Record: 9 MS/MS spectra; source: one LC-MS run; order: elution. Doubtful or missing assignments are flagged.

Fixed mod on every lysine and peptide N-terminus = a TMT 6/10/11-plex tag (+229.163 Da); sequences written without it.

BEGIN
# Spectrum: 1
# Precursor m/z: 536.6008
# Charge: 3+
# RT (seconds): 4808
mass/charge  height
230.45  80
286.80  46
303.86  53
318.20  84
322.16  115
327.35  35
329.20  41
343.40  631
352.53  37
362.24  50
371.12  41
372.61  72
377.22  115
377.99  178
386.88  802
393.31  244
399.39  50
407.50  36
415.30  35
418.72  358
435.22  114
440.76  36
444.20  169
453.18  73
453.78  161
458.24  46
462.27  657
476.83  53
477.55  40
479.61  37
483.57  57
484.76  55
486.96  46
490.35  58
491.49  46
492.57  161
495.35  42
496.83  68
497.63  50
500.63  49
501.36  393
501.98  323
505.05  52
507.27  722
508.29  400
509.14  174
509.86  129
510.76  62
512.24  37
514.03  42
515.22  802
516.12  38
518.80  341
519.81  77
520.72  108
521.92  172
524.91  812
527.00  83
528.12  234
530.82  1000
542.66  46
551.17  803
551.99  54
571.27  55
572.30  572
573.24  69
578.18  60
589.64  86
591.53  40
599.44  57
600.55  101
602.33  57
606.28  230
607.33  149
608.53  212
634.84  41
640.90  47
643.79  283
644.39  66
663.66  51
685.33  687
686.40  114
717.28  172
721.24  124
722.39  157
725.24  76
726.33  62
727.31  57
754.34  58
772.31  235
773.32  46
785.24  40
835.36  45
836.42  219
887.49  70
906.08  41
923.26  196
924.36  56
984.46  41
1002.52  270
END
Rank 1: VDQLSN[+0.9840]DVNAM[+15.9949]R, 0.95
Peak labels: precursor-H2O^3+ (530.82); b(8)^2+ (551.17); y(4) (507.27); b(4) (685.33); y(8)^2+ (462.27); b(3) (572.30); y(7)^2+ (418.72); y(9)^2+ (518.80); b(7)^2+ (501.98); b(10)^2+ (643.79); b(7) (1002.52); y(3) (393.31); b(5) (772.31); y(5) (606.28); y(7) (836.42); b(9)^2+ (608.53); y(8) (923.26); b(11)^2+ (717.28); b(2) or b(6)^2+ (444.20); y(9)-H2O^2+ (509.86); y(6) (721.24); y(2) (322.16); b(4) iso1 (686.40); b(6)-H2O^2+ (435.22); b(6) (887.49); b(3) iso1 (573.24); y(8) iso1 (924.36); b(5) iso1 (773.32); b(1) (329.20)

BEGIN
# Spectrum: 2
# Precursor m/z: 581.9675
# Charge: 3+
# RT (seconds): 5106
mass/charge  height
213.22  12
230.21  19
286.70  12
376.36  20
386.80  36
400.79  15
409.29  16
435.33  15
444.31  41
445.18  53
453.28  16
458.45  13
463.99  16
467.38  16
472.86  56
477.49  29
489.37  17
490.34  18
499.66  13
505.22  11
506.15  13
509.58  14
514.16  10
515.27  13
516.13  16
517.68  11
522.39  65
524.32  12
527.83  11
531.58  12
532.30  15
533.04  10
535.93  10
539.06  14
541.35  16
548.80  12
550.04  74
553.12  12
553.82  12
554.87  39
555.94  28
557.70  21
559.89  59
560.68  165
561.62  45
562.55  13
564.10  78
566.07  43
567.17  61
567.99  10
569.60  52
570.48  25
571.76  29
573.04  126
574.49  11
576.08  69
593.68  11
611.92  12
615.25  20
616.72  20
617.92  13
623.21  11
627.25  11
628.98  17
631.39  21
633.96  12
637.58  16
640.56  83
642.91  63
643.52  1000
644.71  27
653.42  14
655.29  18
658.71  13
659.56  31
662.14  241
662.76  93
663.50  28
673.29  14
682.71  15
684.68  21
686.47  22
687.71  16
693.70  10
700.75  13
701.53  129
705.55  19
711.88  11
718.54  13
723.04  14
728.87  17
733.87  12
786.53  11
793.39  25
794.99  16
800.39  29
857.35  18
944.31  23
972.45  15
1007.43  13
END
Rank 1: ATLGEVGN[+0.9840]AEHM[+15.9949]LR, 0.35
Peak labels: b(5) or y(5) (701.53); y(12)-H2O^2+ (662.76); precursor-H2O^3+ (576.08); y(8)^2+ (472.86); y(7)^2+ (444.31); y(6)^2+ (386.80); b(6) (800.39); y(8) (944.31)

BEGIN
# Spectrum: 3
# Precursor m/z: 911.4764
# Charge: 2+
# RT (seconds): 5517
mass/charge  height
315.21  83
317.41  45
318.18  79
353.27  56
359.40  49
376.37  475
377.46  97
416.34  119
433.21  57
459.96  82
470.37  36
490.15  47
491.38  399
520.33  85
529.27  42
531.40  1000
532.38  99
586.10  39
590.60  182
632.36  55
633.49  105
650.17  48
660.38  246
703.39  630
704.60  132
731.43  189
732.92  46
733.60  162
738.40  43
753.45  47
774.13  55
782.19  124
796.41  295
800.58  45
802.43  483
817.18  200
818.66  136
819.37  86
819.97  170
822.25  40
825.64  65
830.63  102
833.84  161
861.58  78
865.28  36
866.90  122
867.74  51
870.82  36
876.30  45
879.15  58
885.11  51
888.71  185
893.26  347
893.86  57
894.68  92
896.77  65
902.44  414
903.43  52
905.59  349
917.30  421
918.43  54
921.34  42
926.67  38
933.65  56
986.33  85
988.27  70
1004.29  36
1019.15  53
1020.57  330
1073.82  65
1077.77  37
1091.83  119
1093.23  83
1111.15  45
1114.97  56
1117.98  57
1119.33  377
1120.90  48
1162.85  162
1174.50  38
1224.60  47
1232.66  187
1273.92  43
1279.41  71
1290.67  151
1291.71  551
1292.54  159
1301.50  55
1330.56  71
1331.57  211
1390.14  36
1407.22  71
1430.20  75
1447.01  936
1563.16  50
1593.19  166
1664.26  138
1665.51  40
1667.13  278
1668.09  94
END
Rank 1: SVDEAAN[+0.9840]SDIVDK, 0.99
Peak labels: b(3) (531.40); y(4) or a(5) (703.39); y(10) (1291.71); b(6) (802.43); y(1) (376.37); precursor-H2O^2+ (902.44); y(2) (491.38); y(6) (905.59); y(7) (1020.57); b(4) (660.38); b(11) (1331.57); b(5) (731.43); b(10) (1232.66); y(3) (590.60); y(9) (1162.85); y(10) iso1 (1292.54); y(5) (818.66); b(2) (416.34); y(8) (1091.83); b(3) iso1 (532.38); y(1) iso1 (377.46); a(4) (632.36); y(1)-NH3 (359.40); y(12)^2+ (753.45); y(5)-H2O (800.58)

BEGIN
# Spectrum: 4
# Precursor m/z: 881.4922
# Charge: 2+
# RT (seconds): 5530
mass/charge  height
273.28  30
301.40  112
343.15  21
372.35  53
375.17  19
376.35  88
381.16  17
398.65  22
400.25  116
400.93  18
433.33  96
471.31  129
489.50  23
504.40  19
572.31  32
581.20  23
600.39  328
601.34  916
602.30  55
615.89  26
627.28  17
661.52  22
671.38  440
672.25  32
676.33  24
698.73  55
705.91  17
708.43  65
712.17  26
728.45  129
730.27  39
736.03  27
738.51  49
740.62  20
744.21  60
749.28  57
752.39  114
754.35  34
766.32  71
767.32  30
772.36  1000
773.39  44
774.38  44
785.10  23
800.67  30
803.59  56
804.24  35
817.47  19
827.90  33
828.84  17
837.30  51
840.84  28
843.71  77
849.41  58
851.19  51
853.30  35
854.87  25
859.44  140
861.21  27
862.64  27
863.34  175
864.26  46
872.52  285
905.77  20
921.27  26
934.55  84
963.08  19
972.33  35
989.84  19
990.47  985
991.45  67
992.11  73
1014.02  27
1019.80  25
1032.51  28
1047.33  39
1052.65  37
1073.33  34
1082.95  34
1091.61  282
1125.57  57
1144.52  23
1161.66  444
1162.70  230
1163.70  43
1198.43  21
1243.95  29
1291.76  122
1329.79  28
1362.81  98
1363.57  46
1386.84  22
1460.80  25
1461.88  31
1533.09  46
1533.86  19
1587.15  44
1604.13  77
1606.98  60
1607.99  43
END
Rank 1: AVAEATPYQ[+0.9840]PAGK, 0.99
Peak labels: b(6) (772.36); y(7) (990.47); y(4) (601.34); b(9) (1161.66); b(5) (671.38); b(4) (600.39); precursor-H2O^2+ (872.52); y(8) (1091.61); y(9) (1162.70); b(3) (471.31); y(10) (1291.76); b(2) (400.25); b(1) (301.40); y(11) (1362.81); y(2) (433.33); y(1) (376.35); y(7) iso1 (991.45); y(4) iso1 (602.30); a(2) (372.35); b(6) iso1 (773.39); y(9) iso1 (1163.70); a(4) (572.31); b(5) iso1 (672.25); y(12) (1461.88); a(1) (273.28); b(8) (1032.51); b(11) (1329.79); b(12) (1386.84); y(3) (504.40)

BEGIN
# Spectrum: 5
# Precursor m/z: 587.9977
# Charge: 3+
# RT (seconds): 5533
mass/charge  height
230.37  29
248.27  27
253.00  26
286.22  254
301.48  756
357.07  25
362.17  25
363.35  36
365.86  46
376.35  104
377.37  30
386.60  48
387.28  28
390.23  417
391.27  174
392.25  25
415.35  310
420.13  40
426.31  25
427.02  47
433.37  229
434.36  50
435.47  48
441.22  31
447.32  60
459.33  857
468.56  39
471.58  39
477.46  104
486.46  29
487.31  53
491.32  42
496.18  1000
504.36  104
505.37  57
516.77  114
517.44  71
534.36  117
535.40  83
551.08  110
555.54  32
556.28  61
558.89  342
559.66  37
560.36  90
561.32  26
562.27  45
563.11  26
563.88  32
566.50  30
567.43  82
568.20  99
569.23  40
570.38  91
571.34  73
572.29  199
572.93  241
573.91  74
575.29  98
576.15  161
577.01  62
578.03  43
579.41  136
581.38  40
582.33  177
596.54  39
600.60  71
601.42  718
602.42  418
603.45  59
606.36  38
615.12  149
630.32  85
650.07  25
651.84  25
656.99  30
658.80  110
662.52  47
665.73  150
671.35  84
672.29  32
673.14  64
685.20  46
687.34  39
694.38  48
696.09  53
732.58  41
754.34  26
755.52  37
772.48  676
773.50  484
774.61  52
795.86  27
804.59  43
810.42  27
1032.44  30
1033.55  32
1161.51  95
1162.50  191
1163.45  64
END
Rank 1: AVAEATPYQ[+0.9840]PAGK, 0.98
Peak labels: y(7)^2+ (496.18); y(4)^2+ (301.48); y(4) (601.42); b(6) (772.48); y(2)-H2O (415.35); y(2) (433.37); b(9)-H2O^2+ (572.29); b(11)^2+ (665.73); b(8)^2+ (516.77); y(3) (504.36); y(1) (376.35); b(9) (1161.51); b(10)^2+ (630.32); b(5) (671.35); y(6)^2+ (447.32); y(2) iso1 (434.36); b(5) iso1 (672.29); y(1) iso1 (377.37)

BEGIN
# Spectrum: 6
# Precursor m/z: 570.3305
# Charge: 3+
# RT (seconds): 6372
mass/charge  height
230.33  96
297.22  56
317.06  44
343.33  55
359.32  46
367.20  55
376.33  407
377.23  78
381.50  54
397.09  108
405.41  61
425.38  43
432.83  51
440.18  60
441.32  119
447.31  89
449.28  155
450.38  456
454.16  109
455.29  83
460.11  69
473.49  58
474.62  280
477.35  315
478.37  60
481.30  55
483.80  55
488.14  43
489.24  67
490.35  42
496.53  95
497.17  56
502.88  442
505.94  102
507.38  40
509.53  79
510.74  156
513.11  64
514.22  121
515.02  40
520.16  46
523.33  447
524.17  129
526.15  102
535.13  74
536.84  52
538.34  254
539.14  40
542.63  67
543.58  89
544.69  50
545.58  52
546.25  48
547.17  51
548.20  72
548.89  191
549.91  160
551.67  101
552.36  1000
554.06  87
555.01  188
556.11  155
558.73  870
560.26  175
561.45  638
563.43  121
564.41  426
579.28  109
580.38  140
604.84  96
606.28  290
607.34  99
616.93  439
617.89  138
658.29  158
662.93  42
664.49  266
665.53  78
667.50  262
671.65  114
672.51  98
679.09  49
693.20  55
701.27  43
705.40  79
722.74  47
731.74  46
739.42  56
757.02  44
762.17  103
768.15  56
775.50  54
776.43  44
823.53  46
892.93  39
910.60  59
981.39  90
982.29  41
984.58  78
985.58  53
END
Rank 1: HPVTPWGVQ[+0.9840]TK, 0.99
Peak labels: b(8)^2+ (552.36); y(7)^2+ (523.33); b(7)^2+ (502.88); b(9)^2+ (616.93); precursor-H2O^3+ (564.41); y(1) (376.33); y(2) (477.35); y(3) (606.28); b(6)^2+ or y(6)^2+ (474.62); b(4) (664.49); b(10)^2+ (667.50); b(3) (563.43); y(3) iso1 (607.34); b(8)-H2O^2+ (543.58); y(4) (705.40); b(4) iso1 (665.53); y(1) iso1 (377.23); y(2) iso1 (478.37); b(1) (367.20)

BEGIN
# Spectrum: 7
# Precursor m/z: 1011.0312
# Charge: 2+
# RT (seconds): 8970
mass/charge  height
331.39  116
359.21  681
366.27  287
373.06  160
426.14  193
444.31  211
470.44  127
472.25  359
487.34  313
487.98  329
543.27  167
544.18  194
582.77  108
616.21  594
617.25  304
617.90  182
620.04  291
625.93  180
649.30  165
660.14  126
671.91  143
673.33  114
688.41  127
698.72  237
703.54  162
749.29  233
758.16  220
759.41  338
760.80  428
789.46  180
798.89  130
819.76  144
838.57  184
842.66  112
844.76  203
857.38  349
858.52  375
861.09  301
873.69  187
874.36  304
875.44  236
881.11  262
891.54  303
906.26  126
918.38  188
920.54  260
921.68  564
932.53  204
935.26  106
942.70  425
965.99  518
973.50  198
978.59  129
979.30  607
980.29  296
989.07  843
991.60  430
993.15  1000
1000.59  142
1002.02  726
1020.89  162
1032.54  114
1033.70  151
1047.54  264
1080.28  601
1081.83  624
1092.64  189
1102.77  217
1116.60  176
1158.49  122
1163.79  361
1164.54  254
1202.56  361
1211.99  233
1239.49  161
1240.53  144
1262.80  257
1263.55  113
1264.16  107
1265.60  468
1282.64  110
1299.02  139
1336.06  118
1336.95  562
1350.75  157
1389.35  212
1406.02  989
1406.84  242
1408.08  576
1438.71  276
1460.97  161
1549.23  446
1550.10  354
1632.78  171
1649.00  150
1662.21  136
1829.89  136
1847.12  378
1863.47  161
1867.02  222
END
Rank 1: ELAASGVMLTSDENVVR at M+1, 0.65; alternatively ELAASGVMLTSDEN[+0.9840]VVR, 0.30
Deamidation and a 13C precursor both add about 1 Da.
Peak labels (top candidate): b(1) (359.21); y(5) (616.21); y(10) (1163.79); b(10) (1202.56); b(2) (472.25); b(7) (857.38); y(4) (487.34); y(5) iso1 (617.25); y(11) (1262.80); b(6) (758.16); a(2) (444.31); b(3) (543.27); y(3) (373.06); a(5) (673.33); y(9) (1032.54)

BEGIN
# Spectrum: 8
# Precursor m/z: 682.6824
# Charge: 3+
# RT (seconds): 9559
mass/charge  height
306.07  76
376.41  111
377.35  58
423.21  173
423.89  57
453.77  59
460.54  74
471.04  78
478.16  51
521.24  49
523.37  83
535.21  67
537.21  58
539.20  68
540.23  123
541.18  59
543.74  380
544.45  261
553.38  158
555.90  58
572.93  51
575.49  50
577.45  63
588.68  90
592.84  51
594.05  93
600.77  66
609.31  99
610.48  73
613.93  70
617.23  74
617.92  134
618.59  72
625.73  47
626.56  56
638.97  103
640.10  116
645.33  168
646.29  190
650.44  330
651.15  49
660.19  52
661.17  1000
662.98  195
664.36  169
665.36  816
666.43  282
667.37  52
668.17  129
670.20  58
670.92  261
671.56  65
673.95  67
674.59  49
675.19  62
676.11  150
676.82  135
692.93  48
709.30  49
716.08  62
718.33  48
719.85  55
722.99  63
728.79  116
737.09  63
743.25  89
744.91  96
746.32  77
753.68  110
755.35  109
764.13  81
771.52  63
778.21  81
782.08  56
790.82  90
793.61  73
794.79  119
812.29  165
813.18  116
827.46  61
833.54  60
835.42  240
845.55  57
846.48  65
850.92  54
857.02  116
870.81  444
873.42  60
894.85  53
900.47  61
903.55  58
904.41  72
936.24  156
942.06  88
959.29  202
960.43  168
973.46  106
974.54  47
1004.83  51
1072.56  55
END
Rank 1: TSGVGDVQLFGSQYAMR at M+1, 0.99
Peak labels: b(15)^2+ (870.81); b(9)^2+ (543.74); y(11)^2+ (650.44); y(8) (959.29); y(7) (812.29); b(16)^2+ (936.24); y(5) (668.17); y(4) (540.23); b(13)^2+ (753.68); y(6) (755.35); b(8) (973.46); b(6) (746.32); y(2) (306.07); y(4) iso1 (541.18); y(9) (1072.56); b(8) iso1 (974.54)

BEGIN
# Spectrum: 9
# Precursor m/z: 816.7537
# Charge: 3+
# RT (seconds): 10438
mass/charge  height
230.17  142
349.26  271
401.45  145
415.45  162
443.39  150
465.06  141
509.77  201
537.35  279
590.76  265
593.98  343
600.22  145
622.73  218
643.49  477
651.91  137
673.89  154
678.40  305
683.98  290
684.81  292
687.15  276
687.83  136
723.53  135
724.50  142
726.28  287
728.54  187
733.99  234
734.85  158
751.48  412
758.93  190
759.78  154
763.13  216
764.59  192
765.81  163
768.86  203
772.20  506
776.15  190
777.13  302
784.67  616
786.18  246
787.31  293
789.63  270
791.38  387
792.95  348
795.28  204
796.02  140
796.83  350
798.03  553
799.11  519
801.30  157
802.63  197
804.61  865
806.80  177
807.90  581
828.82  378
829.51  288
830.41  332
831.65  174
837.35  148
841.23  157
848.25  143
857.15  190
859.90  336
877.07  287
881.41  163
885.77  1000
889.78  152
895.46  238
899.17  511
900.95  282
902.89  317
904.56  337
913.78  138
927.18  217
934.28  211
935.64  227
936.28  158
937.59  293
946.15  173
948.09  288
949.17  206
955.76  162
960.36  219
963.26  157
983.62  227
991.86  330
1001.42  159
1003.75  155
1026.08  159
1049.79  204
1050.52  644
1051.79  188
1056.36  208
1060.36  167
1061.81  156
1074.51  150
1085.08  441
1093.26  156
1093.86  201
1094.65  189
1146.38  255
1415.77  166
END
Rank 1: LAADTEENIDNQLLTEVSSR at M+1, 0.90
Peak labels: b(14)^2+ (885.77); b(17)^2+ (1050.52); b(12)^2+ (772.20); y(7) (791.38); b(13)^2+ (828.82); y(8) (904.56); b(6) (830.41); y(6) (678.40); y(3) (349.26); b(15)-H2O^2+ (927.18); b(18)^2+ (1093.86); b(11) (1415.77); b(15)^2+ (936.28); b(4) (600.22); y(12)^2+ (687.83)

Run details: The enzyme used for digestion was trypsin. Instrument: Orbitrap Fusion Lumos (fragmentation by CID). Fragments were measured at unit resolution, so match them within 0.5 m/z.